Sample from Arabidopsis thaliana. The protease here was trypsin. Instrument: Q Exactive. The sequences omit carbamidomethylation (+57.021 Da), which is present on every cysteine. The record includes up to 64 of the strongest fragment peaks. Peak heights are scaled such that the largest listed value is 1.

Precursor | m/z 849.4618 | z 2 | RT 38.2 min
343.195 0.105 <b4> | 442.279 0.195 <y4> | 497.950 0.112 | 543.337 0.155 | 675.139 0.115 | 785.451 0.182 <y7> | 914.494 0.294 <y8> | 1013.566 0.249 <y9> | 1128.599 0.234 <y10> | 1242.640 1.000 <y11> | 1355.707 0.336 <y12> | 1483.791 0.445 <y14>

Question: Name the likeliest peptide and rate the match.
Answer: {"TIGALNDVEELTPLGR": "99%"}

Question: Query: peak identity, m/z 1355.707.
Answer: m/z 1355.707: y12, the last 12 residues (LNDVEELTPLGR), charge 1+.